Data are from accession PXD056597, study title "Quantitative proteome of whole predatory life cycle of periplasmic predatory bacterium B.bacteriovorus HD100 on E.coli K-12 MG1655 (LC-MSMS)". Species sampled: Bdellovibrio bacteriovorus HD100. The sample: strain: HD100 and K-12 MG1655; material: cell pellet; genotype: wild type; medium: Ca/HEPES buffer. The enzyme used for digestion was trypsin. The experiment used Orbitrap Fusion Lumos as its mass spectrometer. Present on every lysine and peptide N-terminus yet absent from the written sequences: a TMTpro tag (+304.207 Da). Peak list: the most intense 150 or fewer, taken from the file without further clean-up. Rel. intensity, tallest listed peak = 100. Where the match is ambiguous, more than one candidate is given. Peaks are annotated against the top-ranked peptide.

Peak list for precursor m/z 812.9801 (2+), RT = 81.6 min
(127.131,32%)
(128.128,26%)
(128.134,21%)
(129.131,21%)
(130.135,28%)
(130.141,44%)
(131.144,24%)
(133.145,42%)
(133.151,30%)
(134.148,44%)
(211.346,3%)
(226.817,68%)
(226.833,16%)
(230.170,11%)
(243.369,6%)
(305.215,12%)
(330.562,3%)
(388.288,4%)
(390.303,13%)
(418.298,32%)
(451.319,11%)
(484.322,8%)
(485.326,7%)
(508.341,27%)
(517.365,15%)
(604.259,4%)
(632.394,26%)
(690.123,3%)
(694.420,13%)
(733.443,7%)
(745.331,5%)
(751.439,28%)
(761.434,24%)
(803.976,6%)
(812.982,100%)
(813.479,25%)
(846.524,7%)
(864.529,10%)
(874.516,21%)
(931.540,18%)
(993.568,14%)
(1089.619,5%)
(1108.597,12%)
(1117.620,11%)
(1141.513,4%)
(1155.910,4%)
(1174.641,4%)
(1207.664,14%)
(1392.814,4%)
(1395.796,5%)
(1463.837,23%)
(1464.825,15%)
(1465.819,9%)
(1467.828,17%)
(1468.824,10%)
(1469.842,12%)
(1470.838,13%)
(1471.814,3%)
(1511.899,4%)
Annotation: 451.319 -> y1; 508.341 -> y2; 694.420 -> y3; 751.439 -> y4; 864.529 -> y5; 993.568 -> y6; 1108.597 -> y7; 1207.664 -> y8; 418.298 -> b1; 517.365 -> b2; 632.394 -> b3; 761.434 -> b4; 874.516 -> b5; 931.540 -> b6; 1117.620 -> b7; 1174.641 -> b8; 390.303 -> a1; 733.443 -> a4; 846.524 -> a5; 1089.619 -> a7; 803.976 -> precursor-H2O^2; 812.982 -> precursor^2; 305.215 -> intact tag; 127.131 -> tag reporter; 128.128 -> tag reporter; 128.134 -> tag reporter; 129.131 -> tag reporter; 130.135 -> tag reporter; 130.141 -> tag reporter; 131.144 -> tag reporter; 133.145 -> tag reporter; 133.151 -> tag reporter; 134.148 -> tag reporter; 813.479 -> precursor^2 isotope
Match: IVDELGWGK
Certainty: confident
Mods: only the fixed ones
Monoisotopic mass: 1623.9481 Da
Share of listed intensity explained: 74%
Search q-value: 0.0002
From protein: Putative hydrolase (Bd3462, Q6MHS7)
Position in protein: 76-84